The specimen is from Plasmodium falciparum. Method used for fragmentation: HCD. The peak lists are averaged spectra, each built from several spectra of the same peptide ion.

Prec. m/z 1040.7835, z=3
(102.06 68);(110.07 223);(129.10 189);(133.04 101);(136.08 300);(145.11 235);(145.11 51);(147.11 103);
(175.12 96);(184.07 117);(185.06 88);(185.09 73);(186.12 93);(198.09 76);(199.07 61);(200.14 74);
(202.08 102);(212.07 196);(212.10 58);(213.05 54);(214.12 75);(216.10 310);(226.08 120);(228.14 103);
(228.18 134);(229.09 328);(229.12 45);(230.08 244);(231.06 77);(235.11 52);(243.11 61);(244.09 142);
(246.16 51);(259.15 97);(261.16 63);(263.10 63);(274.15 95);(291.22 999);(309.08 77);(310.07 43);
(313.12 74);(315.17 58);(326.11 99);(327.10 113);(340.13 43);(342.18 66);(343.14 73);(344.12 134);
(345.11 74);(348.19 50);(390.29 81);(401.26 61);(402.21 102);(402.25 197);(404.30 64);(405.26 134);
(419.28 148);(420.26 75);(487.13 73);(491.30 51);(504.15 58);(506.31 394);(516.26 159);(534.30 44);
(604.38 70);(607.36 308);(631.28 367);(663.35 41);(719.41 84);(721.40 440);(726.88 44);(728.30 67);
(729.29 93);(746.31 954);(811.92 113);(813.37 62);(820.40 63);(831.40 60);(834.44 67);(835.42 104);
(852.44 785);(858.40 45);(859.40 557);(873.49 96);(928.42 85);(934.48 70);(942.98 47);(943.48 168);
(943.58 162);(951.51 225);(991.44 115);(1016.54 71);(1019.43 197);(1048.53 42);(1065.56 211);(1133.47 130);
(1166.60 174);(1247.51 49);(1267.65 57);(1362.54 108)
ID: [+144.1021]-EQNDDLC[+57.0215]NNDFDDNTTNVMNTSQK[+144.1021] (prob. 0.99)
PTMs: an iTRAQ 4-plex tag on the N-terminus, carbamidomethylation on C7 and an iTRAQ 4-plex tag on K24
Calculated mass: 3119.3288 Da
Backbone bonds with an ion: 20 of 23
Fragment matches: {"imm(E)": 102.06, "imm(C(cam))": 133.04, "cleaved tag": 145.11, "internal-NV-CO": 186.12, "internal-NT-H2O": 198.09, "internal-ND-CO": 202.08, "internal-NV": 214.12, "internal-NT": 216.10, "internal-NN": 229.09, "internal-DL": 229.12, "internal-ND": 230.08, "internal-DD": 231.06, "internal-DF-CO": 235.11, "internal-QN": 243.11, "a1": 246.16, "internal-DF": 263.10, "b1": 274.15, "y1": 291.22, "internal-TNV": 315.17, "internal-NND": 344.12, "internal-NDD": 345.11, "y2-H2O": 401.26, "b2": 402.21, "y2-NH3": 402.25, "y2": 419.28, "internal-C[+57.0215]NND": 504.15, "y3": 506.31, "b3": 516.26, "y4": 607.36, "b4": 631.28, "y5": 721.40, "b5-H2O": 728.30, "b5-NH3": 729.29, "b5": 746.31, "a6": 831.40, "y6-H2O": 834.44, "y6-NH3": 835.42, "y6": 852.44, "b6": 859.40, "y15-H2O++": 928.42, "y7-NH3": 934.48, "y7": 951.51, "a7": 991.44, "b7": 1019.43, "y8-NH3": 1048.53, "y8": 1065.56, "b8": 1133.47, "y9": 1166.60, "b9": 1247.51, "y10": 1267.65, "b10": 1362.54}